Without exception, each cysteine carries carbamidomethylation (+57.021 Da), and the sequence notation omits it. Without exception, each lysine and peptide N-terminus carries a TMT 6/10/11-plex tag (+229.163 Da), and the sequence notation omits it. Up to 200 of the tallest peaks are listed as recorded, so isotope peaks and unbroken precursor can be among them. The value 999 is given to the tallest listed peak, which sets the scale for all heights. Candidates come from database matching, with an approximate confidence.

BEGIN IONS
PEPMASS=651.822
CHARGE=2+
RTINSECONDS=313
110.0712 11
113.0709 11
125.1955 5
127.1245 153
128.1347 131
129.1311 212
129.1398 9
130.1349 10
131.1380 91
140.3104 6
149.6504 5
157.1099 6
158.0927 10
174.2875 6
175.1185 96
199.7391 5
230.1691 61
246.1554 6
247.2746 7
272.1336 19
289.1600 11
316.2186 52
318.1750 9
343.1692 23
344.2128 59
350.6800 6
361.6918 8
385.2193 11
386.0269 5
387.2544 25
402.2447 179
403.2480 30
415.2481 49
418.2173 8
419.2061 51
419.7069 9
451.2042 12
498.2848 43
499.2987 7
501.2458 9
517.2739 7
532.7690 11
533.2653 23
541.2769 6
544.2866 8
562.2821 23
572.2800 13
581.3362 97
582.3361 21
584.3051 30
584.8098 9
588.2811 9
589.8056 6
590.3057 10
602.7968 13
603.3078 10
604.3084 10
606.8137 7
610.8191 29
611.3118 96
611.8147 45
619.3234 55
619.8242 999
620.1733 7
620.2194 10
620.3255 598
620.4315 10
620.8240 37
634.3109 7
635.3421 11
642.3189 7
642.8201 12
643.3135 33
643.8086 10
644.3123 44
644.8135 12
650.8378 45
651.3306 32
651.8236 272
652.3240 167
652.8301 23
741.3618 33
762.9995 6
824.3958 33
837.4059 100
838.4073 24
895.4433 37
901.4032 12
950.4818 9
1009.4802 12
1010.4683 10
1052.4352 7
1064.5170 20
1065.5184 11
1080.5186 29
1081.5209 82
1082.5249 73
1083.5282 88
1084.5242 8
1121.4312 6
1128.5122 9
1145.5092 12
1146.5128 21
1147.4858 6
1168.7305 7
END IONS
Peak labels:
* 110.07 = imm(H)
* 127.12 = reporter ion
* 128.13 = reporter ion
* 129.13 = reporter ion
* 129.14 = reporter ion
* 130.13 = reporter ion
* 131.14 = reporter ion
* 157.11 = y1-H2O
* 158.09 = y1-NH3
* 175.12 = y1
* 230.17 = intact tag
* 272.13 = y2-NH3
* 289.16 = y2
* 316.22 = a1
* 344.21 = b1
* 385.22 = y3-NH3
* 387.25 = a2
* 402.24 = y3
* 403.25 = y3 iso1
* 415.25 = b2
* 451.20 = b6++
* 498.28 = b3-CH4SO
* 517.27 = y4
* 562.28 = b3
* 619.82 = parent-CH4SO++
* 620.33 = parent-CH4SO++ iso1
* 620.82 = parent-CH4SO++ iso2
* 635.34 = b4-CH4SO
* 642.82 = parent-H2O++
* 643.31 = parent-NH3++
* 651.82 = parent++
* 652.32 = parent++ iso1
* 652.83 = parent++ iso2
* 741.36 = y6
* 824.40 = y7-CH4SO
* 837.41 = b6-CH4SO
* 838.41 = b6-CH4SO iso1
* 901.40 = b6
* 950.48 = b7-CH4SO
Proposed sequence: NAM(+15.99)HSDLNR
Confidence in the match: high
Other contenders: none
Elemental formula: C49[13C]4H88N17[15N]O18S
Theoretical neutral mass: 1301.6349 Da
Explained intensity: 74%
Bonds covered: 7 of 8
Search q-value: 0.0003
Precursor neutral mass: 1301.629 Da
Order taken from the database: H4-S5

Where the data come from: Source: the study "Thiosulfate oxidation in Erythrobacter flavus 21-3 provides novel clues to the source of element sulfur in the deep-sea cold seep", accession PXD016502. Source species: Qipengyuania flava. Sample details: strain: 21-3; genome: CP032228; material: cells; genotype: wild type; medium: 2216E marine broth in artificial seawater. For digestion, trypsin was used. Spectra were acquired by HCD fragmentation; the instrument was Q Exactive Plus.